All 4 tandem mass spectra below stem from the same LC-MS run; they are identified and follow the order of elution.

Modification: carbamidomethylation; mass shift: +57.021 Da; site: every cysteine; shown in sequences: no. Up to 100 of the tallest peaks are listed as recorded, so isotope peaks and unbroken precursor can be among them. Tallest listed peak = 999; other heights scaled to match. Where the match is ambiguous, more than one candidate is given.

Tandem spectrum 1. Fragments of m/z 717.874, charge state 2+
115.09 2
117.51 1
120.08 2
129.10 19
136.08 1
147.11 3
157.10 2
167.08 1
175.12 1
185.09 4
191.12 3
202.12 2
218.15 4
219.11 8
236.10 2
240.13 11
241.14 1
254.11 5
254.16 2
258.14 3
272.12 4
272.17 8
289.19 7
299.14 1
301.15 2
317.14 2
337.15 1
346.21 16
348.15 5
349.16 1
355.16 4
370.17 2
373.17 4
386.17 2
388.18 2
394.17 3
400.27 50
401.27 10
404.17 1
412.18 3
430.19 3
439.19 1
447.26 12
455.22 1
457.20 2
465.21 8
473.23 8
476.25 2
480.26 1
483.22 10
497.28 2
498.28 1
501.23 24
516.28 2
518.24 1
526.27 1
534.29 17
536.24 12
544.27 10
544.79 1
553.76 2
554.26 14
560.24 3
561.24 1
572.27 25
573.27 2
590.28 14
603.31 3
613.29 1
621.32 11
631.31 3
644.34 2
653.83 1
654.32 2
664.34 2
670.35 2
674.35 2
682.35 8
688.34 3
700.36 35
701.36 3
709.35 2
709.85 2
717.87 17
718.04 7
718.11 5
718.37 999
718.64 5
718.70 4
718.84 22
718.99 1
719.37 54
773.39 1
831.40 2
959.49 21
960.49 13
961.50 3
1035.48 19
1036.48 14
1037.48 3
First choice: FAEKPAEFDPRK
Confidence: very strong
Other contenders: n/a
PTMs: none
Theoretical neutral mass: 1433.7303 Da
Share of listed intensity explained: 13%
Peptide ends: one end was not made by the enzyme
Residues whose order the peaks leave open: F1-A2, P5-A6, F8-D9, P10-R11
Assigned peaks: 147.11 is y1, 400.27 is y3, 959.49 is y8, 480.26 is y8 2+, 219.11 is b2, 348.15 is b3, 476.25 is b4, 644.34 is b6, 773.39 is b7, 1035.48 is b9, 518.24 is b9 2+, 129.10 is y1-H2O, 497.28 is y4-H2O, 191.12 is a2, 709.35 is p-NH3 2+, 717.87 is p 2+, 560.24 is int PAEFD, 120.08 is F immonium, 349.16 is b3 isotope, 401.27 is y3 isotope, 561.24 is int PAEFD isotope, 709.85 is p-NH3 2+ isotope, 960.49 is y8 isotope, 961.50 is y8 2nd isotope, 1036.48 is b9 isotope, 1037.48 is b9 2nd isotope

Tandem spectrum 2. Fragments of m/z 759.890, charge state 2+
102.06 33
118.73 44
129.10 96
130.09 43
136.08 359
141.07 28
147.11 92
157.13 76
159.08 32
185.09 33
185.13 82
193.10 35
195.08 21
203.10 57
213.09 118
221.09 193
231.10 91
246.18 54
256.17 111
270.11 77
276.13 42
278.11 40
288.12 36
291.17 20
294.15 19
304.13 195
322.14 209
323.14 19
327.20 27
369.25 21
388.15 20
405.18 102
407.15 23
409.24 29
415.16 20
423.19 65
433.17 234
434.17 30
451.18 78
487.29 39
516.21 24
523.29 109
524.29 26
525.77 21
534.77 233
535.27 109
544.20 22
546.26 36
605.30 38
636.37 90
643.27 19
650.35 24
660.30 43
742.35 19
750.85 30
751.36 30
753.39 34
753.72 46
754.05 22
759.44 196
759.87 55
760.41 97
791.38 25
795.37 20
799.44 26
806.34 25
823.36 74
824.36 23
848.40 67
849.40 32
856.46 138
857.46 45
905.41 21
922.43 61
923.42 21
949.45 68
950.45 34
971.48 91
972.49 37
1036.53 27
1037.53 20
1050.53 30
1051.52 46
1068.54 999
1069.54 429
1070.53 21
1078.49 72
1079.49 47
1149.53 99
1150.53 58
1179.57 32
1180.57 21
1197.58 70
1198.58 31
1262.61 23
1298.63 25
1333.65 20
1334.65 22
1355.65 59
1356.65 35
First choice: AIALAETGWTQNSR with an M+1 precursor
Confidence: strong
Other contenders: n/a
PTMs: none
Theoretical neutral mass: 1516.7634 Da
Share of listed intensity explained: 13%
Residues whose order the peaks leave open: A1-I2, T10-R14
Assigned peaks: 605.30 is y5, 791.38 is y6, 848.40 is y7, 949.45 is y8, 1078.49 is y9, 1149.53 is y10, 1262.61 is y11, 1333.65 is y12, 185.13 is b2, 256.17 is b3, 369.25 is b4, 157.13 is a2, 102.06 is E immonium, 849.40 is y7 isotope, 950.45 is y8 isotope, 1079.49 is y9 isotope, 1150.53 is y10 isotope, 1334.65 is y12 isotope

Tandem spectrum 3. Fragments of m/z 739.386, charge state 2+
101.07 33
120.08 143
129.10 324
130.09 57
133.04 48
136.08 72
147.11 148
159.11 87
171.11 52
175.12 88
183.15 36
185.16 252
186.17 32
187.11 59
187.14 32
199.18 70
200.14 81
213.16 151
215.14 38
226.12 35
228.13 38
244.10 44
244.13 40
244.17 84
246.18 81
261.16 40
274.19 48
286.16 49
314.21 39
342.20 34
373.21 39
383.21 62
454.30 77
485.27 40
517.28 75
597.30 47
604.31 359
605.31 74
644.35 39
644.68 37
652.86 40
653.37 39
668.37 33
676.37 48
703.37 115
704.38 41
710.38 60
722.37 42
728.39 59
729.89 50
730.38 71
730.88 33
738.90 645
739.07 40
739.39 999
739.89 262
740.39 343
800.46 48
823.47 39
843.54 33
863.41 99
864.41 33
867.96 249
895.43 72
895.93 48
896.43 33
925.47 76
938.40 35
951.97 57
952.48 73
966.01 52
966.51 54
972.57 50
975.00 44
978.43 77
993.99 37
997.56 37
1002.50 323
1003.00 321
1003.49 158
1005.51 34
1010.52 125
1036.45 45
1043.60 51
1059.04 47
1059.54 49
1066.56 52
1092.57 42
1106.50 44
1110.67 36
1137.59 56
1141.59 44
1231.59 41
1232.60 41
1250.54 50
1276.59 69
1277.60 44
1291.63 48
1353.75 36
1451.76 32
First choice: GDFNAEKLLQDVK with an M+1 precursor
Confidence: strong
Other contenders: n/a
PTMs: none
Theoretical neutral mass: 1475.7620 Da
Share of listed intensity explained: 14%
Protein match: Uncharacterized protein (DWX27_22945, A0AAQ0RQQ7)
Residues whose order the peaks leave open: F3-N4, K7-D11
Assigned peaks: 147.11 is y1, 246.18 is y2, 843.54 is y7, 972.57 is y8, 1043.60 is y9, 652.86 is y11 2+, 710.38 is y12 2+, 1231.59 is b11, 129.10 is y1-H2O, 130.09 is y1-NH3, 644.35 is y11-NH3 2+, 729.89 is p-H2O 2+, 730.38 is p-NH3 2+, 101.07 is Q immonium, 120.08 is F immonium, 653.37 is y11 2+ isotope, 1232.60 is b11 isotope

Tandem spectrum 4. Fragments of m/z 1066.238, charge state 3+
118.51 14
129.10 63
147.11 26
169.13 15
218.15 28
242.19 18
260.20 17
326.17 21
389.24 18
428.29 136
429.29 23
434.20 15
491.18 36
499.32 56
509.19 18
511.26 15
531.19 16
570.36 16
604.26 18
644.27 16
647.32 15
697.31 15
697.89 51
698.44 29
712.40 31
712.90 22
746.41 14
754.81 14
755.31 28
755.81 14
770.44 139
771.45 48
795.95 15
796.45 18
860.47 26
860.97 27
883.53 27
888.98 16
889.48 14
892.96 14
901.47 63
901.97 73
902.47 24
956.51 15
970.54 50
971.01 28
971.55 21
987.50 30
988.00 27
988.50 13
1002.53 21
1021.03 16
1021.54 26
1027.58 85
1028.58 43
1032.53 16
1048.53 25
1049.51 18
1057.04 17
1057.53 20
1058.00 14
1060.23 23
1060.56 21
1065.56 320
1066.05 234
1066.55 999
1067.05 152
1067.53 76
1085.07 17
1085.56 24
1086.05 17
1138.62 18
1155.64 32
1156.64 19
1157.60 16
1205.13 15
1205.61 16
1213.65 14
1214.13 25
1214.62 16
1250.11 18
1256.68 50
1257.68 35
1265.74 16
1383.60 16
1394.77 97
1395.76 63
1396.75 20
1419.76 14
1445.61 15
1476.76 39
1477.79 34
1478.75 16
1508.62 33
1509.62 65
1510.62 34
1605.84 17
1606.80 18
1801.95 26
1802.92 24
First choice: IKTNLKPEGGNLEPVEGYTQGSLPANVEIK with an M+1 precursor
Confidence: very strong
Other contenders: n/a
PTMs: none
Theoretical neutral mass: 3194.6823 Da
Share of listed intensity explained: 33%
Residues whose order the peaks leave open: I1-K2, T3-L5, P7-L12, G21-S22, P24-V27
Assigned peaks: 147.11 is y1, 260.20 is y2, 389.24 is y3, 770.44 is y7, 883.53 is y8, 1027.58 is y10, 1155.64 is y11, 1256.68 is y12, 1419.76 is y13, 1476.76 is y14, 1605.84 is y15, 1801.95 is y17, 901.47 is y17 2+, 1477.79 is y28 2+, 242.19 is b2, 570.36 is b5, 698.44 is b6, 1265.74 is b12, 1394.77 is b13, 697.89 is b13 2+, 746.41 is b14 2+, 795.95 is b15 2+, 860.47 is b16 2+, 888.98 is b17 2+, 1021.03 is b19 2+, 1085.07 is b20 2+, 1213.65 is b23 2+, 129.10 is y1-H2O, 1138.62 is y11-NH3, 892.96 is y17-NH3 2+, 1060.23 is p-NH3 3+, 326.17 is int EPV, 771.45 is y7 isotope, 796.45 is b15 2+ isotope, 860.97 is b16 2+ isotope, 889.48 is b17 2+ isotope, 901.97 is y17 2+ isotope, 902.47 is y17 2+ 2nd isotope, 1021.54 is b19 2+ isotope, 1028.58 is y10 isotope, 1060.56 is p-NH3 3+ isotope, 1085.56 is b20 2+ isotope, 1156.64 is y11 isotope, 1257.68 is y12 isotope, 1395.76 is b13 isotope

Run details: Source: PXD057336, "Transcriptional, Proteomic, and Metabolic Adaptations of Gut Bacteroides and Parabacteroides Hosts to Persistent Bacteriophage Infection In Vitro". For digestion, trypsin was used. The measurements used Orbitrap Exploris 480 as the mass spectrometer and HCD for fragmentation.